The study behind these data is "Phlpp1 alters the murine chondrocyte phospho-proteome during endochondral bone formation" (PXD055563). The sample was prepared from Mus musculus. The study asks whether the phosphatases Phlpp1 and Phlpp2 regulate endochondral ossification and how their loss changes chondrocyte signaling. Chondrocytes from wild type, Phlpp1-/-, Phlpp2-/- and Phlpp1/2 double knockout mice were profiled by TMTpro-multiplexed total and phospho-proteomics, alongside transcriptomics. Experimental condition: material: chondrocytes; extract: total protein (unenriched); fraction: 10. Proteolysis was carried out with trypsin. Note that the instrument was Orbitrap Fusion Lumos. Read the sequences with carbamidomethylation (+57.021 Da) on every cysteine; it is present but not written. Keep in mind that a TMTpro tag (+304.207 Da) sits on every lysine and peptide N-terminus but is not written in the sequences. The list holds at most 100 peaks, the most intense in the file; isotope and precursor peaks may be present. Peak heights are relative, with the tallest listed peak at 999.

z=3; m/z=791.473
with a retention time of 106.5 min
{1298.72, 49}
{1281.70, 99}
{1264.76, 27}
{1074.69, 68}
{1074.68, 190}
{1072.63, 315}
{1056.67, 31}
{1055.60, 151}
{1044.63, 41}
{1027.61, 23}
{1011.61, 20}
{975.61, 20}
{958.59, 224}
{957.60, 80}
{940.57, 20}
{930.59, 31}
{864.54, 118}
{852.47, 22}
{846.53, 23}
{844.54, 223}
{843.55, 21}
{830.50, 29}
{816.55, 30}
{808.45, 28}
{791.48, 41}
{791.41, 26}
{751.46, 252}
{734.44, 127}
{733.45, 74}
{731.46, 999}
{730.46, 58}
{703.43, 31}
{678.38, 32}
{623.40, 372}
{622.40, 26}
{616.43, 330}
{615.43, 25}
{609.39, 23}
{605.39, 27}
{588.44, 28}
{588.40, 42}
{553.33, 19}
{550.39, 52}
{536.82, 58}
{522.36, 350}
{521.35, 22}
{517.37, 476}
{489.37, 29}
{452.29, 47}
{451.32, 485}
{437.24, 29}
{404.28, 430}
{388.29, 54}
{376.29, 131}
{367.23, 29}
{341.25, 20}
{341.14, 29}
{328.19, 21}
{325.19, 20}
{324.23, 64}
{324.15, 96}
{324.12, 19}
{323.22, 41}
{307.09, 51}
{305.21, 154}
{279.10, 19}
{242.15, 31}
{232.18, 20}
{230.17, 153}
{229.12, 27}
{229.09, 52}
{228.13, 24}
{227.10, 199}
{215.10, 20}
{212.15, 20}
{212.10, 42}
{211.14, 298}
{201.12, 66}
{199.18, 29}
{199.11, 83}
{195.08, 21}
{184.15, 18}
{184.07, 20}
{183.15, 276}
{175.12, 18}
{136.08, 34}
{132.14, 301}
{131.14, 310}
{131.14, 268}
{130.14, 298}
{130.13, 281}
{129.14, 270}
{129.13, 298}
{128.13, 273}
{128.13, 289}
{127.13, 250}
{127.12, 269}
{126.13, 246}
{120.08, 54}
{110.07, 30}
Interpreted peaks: {"126.13": "tag reporter", "127.12": "tag reporter", "127.13": "tag reporter", "128.13": "tag reporter", "128.13": "tag reporter", "129.13": "tag reporter", "129.14": "tag reporter", "130.13": "tag reporter", "130.14": "tag reporter", "131.14": "tag reporter", "131.14": "tag reporter", "132.14": "tag reporter", "183.15": "int PL-CO", "184.15": "int PL-CO isotope", "199.11": "int PE-CO", "201.12": "int DI-CO", "211.14": "int PL", "212.10": "int NP", "212.15": "int PL isotope", "215.10": "int VD", "227.10": "int PE", "228.13": "int IN", "229.09": "int NN", "229.12": "int DI", "242.15": "int IQ", "305.21": "tag ion", "324.15": "int PEP", "324.23": "int PLI", "328.19": "int LVD", "341.14": "int NPE", "367.23": "y4-H2O++", "376.29": "a1", "404.28": "b1", "437.24": "int PEPL", "451.32": "y1", "452.29": "int PLIQ", "489.37": "a2", "517.37": "b2", "522.36": "y2", "553.33": "int PLIQT", "588.44": "a3", "605.39": "y3-H2O", "616.43": "b3", "623.40": "y3", "678.38": "int PEPLIQ", "731.46": "b4", "733.45": "y4-H2O", "734.44": "y4-NH3", "751.46": "y4", "816.55": "a5", "844.54": "b5", "846.53": "y5-H2O", "864.54": "y5", "930.59": "a6", "940.57": "b6-H2O", "958.59": "b6", "1044.63": "a7", "1055.60": "b7-NH3", "1056.67": "y7-H2O", "1072.63": "b7", "1074.69": "y7", "1281.70": "b9-NH3", "1298.72": "b9"}
Interpretation: VLVDINNPEPLIQTAK
Probability: 99%
Runners-up: none found
Formula: C95[13C]14H184N22[15N]4O31
Explained intensity: 88%
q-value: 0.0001
Protein's organism: Mus musculus
Order not fixed by the main ion series: P8-E9, P10-L11